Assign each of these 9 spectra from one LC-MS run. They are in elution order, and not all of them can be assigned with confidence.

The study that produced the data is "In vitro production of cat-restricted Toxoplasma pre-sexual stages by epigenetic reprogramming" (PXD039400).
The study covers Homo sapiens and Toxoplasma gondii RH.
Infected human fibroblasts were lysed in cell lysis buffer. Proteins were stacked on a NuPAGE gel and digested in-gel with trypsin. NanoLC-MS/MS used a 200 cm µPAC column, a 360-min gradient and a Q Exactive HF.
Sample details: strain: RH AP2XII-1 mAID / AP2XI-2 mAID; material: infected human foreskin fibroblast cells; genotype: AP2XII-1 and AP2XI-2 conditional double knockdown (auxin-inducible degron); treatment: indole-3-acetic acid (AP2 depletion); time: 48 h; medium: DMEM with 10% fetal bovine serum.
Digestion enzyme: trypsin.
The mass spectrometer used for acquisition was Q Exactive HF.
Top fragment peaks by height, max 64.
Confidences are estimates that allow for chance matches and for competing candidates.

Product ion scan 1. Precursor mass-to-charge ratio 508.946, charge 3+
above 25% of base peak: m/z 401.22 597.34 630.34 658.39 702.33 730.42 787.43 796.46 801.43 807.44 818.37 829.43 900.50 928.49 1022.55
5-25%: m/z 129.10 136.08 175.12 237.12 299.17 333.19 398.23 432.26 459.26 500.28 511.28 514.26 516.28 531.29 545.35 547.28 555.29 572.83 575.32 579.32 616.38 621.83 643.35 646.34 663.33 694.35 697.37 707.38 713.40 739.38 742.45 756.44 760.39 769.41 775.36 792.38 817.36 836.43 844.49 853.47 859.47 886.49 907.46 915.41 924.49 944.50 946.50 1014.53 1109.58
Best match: LLRPM(+31.99)EGVPVPER
Confidence in the match: very likely, 85%
Formula: C66H113N19O20S
Calculated mass: 1523.8130 Da
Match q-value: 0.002
Neutral mass: 1523.816 Da
Assignments: 175.12: y1+, 299.17: y5++, 401.22: y3+, 500.28: y4+, 597.34: y5+, 697.37: y12-H2O++, 801.43: a7+, 829.43: b7+, 900.50: a8+, 928.49: b8+

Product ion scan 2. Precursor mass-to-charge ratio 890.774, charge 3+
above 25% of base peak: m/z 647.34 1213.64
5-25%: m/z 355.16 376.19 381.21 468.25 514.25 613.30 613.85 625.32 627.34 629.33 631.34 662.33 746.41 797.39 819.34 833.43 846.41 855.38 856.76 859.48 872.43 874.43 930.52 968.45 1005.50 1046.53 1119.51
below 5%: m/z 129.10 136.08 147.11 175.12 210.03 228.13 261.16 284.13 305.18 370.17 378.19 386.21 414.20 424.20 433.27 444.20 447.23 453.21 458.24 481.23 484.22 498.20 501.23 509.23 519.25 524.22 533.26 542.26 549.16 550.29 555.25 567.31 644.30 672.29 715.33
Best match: GQSGTAAGGDALGPASGTPGEALVPGSTASK via the M+1 peak
Confidence in the match: very likely, 90%
Formula: C110H181N33O44
Calculated mass: 2668.2940 Da
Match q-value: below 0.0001
Neutral mass: 2669.300 Da (M+1 peak)
Assignments: 129.10: y1-H2O+, 147.11: y1+, 284.13: int. PGE, 305.18: y3+, 355.16: int. PGEA, 414.20: int. PASGT, 468.25: int. PGEAL, 484.22: b6-H2O+, 501.23: int. PGSTAS, 533.26: y6-NH3+, 550.29: y6+, 555.25: b7-H2O+, 567.31: int. PGEALV, 629.33: y7-H2O+, 647.34: y7+, 746.41: y8+, 833.43: y19-H2O++, 859.48: y9+, 930.52: y10+, 968.45: b12-H2O+, 1213.64: y13+

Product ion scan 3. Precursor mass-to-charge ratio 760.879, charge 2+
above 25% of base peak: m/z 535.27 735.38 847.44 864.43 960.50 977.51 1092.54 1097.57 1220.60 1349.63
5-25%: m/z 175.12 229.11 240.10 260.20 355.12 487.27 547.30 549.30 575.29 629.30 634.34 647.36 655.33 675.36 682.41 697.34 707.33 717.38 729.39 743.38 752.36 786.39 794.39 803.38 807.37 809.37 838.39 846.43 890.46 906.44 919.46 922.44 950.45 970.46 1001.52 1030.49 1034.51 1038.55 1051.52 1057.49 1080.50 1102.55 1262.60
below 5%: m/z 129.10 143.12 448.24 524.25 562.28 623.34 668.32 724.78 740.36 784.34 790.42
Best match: AVEQDLETVSLC(+57.02)R via the M+1 peak
Confidence in the match: near certain, 99%
Formula: C62H106N18O24S
Calculated mass: 1518.7348 Da
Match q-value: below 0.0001
Neutral mass: 1519.743 Da (M+1 peak)
Assignments: 143.12: a2+, 175.12: y1+, 448.24: y3+, 535.27: y4+, 634.34: y5+, 717.38: y6-H2O+, 735.38: y6+, 846.43: y7-H2O+, 864.43: y7+, 977.51: y8+, 1092.54: y9+, 1220.60: y10+, 1349.63: y11+

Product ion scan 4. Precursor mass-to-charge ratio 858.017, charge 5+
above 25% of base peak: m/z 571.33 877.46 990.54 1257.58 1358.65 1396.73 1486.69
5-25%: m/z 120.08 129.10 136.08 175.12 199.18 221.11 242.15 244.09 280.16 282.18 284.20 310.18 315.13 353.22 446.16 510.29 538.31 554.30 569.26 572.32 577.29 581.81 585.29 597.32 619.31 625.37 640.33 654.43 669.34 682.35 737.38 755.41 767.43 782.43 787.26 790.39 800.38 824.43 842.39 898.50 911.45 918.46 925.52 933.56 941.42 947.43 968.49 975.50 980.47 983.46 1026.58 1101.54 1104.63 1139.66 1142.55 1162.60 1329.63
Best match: APLAPAFSIQESEAETQTDEERNYNLLEENQGLSTVYK via the M+1 peak
Confidence in the match: toss-up, 45%
Neutral mass: 4285.049 Da (M+1 peak)
Assignments: 120.08: imm(F), 129.10: y1-H2O+, 136.08: imm(Y), 282.18: b3+, 310.18: y2+, 353.22: b4+, 510.29: y4+, 597.32: y5+, 755.41: b8+, 767.43: y7+

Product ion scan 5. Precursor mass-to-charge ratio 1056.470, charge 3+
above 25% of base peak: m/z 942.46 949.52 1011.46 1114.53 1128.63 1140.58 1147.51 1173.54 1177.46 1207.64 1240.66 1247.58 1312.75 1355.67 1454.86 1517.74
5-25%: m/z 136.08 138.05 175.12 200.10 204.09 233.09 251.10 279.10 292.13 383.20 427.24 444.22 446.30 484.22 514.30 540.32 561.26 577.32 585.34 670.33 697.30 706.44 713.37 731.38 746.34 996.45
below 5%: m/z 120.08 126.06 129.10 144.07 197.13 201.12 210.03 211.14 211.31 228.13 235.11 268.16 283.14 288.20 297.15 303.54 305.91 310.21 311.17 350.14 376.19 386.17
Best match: YDAGDSEDPHESVM(+15.99)VYDYQENLFSLVK via the M+1 peak
Confidence in the match: likely, 70%
Neutral mass: 3166.388 Da (M+1 peak)
Assignments: 120.08: imm(F), 129.10: y1-H2O+, 136.08: imm(Y), 251.10: a2+, 279.10: b2+, 350.14: b3+, 446.30: y4+, 706.44: y6+, 949.52: y8+, 1240.66: y10+, 1355.67: y11+

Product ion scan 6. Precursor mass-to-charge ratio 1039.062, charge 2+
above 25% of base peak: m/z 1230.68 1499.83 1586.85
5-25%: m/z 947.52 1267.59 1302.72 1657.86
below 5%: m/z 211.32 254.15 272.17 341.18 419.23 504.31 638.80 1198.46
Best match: ASLFASPTAPSVLSAFLGSPR via the M+1 peak
Confidence in the match: very likely, 90%
Formula: C95H150N24O28
Calculated mass: 2075.1051 Da
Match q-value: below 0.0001
Neutral mass: 2076.109 Da (M+1 peak)
Assignments: 254.15: b3-H2O+, 272.17: y2+, 419.23: b4+, 947.52: y9+, 1230.68: y12+, 1499.83: y15+, 1586.85: y16+, 1657.86: y17+

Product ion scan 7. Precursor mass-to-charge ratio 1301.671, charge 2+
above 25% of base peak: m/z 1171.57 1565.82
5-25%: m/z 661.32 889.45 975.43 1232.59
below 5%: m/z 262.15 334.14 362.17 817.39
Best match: DAFVDLVQFPALLPVASPSAGGADSR via the M+2 peak
Confidence in the match: toss-up, 55%
Other possibilities: DAFVDLVQ(+0.98)FPALLPVASPSAGGADSR via the M+1 peak, long shot, 35%
Either deamidation, or the instrument picked a heavier isotope.
Neutral mass: 2601.327 Da (M+2 peak)
Assignments (top candidate): 262.15: y2+, 334.14: b3+, 362.17: int. FVD, 661.32: b6+, 817.39: y9+, 975.43: y11+, 1171.57: y13+, 1565.82: y17+

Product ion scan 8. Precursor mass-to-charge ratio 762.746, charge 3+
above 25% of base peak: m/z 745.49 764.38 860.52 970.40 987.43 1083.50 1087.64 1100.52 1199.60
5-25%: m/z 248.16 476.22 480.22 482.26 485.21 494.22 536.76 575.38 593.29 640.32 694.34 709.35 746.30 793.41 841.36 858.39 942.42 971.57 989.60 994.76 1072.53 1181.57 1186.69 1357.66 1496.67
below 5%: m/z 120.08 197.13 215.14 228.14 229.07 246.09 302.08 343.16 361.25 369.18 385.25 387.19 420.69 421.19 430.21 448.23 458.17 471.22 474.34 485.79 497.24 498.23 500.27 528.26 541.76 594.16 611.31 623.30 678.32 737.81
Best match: QLNHFW(+31.99)EIVVQDGITLITK
Confidence in the match: very likely, 90%
Formula: C105H164N26O31
Calculated mass: 2285.2056 Da
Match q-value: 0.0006
Neutral mass: 2285.216 Da
Assignments: 120.08: imm(F), 197.13: int. IT-H2O, 215.14: int. IT, 228.14: int. LN, 248.16: y2+, 343.16: int. VQD, 361.25: y3+, 385.25: int. GITL, 387.19: int. DGIT, 420.69: b6-H2O++, 474.34: y4+, 476.22: b4-NH3+, 485.21: b7-H2O++, 485.79: y9-H2O++, 494.22: b7++, 541.76: b8-H2O++, 575.38: y5+, 623.30: b5-NH3+, 640.32: b5+, 745.49: y7+, 841.36: b6-NH3+, 858.39: b6+, 860.52: y8+, 970.40: b7-NH3+, 987.43: b7+, 1083.50: b8-NH3+, 1087.64: y10+, 1100.52: b8+, 1181.57: b9-H2O+, 1186.69: y11+, 1199.60: b9+

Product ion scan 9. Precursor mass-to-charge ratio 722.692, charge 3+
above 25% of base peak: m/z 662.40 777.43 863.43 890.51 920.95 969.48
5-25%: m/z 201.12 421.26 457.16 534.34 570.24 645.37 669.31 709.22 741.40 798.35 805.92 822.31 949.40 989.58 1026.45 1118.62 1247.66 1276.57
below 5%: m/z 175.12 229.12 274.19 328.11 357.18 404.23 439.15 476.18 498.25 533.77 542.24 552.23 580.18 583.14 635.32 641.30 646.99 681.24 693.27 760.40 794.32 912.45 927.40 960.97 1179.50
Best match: VEPDDELVEEVIDQLFVR with a sodium ion in place of a proton (+21.982 Da); the site is not settled
Confidence in the match: very likely, 90%
Neutral mass: 2165.054 Da
Assignments: 175.12: y1+, 201.12: a2+, 229.12: b2+, 274.19: y2+, 328.11: int. PDD, 357.18: int. IDQ, 404.23: y3-NH3+, 421.26: y3+, 457.16: int. EPDD, 534.34: y4+, 570.24: int. PDDEL, 635.32: y10++, 645.37: y5-NH3+, 662.40: y5+, 669.31: int. PDDELV, 741.40: y12++, 760.40: y6-NH3+, 777.43: y6+, 798.35: b7+, 805.92: y13++, 863.43: y14++, 890.51: y7+, 912.45: y15-NH3++, 920.95: y15++, 960.97: y16-NH3++, 969.48: y16++, 989.58: y8+, 1118.62: y9+, 1276.57: b11+